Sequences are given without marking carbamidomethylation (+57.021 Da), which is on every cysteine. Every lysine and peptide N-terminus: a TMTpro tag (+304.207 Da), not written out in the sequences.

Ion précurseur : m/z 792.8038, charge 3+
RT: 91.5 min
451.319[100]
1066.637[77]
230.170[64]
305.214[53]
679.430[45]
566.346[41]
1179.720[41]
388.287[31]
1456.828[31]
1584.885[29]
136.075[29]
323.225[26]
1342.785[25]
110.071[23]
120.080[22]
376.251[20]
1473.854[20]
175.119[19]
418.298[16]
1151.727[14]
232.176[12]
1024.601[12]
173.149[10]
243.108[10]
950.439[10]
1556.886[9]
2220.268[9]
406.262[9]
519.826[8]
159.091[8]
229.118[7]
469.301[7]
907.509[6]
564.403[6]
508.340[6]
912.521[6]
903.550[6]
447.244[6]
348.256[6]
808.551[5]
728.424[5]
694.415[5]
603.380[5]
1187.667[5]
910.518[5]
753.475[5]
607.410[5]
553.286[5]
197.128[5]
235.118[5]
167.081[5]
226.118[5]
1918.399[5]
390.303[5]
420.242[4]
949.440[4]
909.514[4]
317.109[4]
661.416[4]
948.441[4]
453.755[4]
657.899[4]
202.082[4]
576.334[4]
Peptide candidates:
1) AKEEIYNQLLDK | 99%
PTMs: only the fixed ones
Chemical formula: C89[13C]21H181N19[15N]6O31
Calculated mass: 2375.3882 Da
Error: +0.6 ppm
Matched intensity: 56%
Source protein: Microtubule-actin cross-linking factor 1, isoforms 6/7 (Macf1, Q69ZZ9)
Position in protein: 2303-2314
Ion assignments:
136.075 imm Y
229.118 int(LD)
243.108 int(NQ)
305.214 intact tag
348.256 a1
376.251 b1
451.319 y1
469.301 b3(2+)
566.346 y2
661.416 y3-H2O
679.430 y3
808.551 b2
903.550 y5-NH3
1066.637 b4
1151.727 a5
1179.720 b5
1342.785 b6
1456.828 b7
1556.886 a8
1584.885 b8

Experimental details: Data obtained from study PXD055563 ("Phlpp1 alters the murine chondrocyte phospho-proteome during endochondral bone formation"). Organism of origin: Mus musculus. Recorded for this sample: material: chondrocytes; extract: total protein (unenriched); fraction: 09. The proteins were cleaved with trypsin. Instrument = Orbitrap Fusion Lumos.